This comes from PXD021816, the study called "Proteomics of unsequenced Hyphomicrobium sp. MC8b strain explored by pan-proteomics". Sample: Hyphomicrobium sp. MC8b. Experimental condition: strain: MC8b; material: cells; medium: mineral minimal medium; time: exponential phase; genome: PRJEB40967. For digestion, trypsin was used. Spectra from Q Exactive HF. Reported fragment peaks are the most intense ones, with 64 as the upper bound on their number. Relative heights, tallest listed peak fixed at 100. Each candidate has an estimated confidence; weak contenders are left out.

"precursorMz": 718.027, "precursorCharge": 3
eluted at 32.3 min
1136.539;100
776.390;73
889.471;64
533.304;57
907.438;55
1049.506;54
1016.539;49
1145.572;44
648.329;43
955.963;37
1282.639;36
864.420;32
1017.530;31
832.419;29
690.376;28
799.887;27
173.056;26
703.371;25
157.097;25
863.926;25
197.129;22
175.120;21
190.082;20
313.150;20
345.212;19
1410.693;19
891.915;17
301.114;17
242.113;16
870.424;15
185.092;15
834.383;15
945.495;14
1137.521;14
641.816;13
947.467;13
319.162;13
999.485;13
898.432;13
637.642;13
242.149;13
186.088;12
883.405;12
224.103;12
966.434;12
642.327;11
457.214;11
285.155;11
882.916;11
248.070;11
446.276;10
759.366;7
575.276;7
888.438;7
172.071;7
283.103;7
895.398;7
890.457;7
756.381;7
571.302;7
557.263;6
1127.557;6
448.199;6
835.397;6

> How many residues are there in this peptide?
Residues: 22.

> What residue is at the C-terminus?
Lysine [K].

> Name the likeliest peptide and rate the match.
AAVPSGASTGAHEAIELRDGDK
How sure: 0.99

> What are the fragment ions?
224.103: int(PSG-H2O), 242.113: int(PSG), 242.149: b(3), 313.150: int(PSGA), 319.162: y(3), 637.642: y(19)^3, 641.816: y(11)^2, 703.371: y(6), 756.381: y(14)^2, 799.887: y(15)^2, 832.419: y(7), 835.397: y(16)^2, 863.926: y(17)^2, 864.420: y(17)^2 13C, 870.424: b(11), 898.432: y(18)-H2O^2, 907.438: y(18)^2, 945.495: y(8), 947.467: y(19)-NH3^2, 955.963: y(19)^2, 1016.539: y(9), 1127.557: y(10)-H2O, 1136.539: b(13), 1145.572: y(10), 1282.639: y(11), 1410.693: y(13)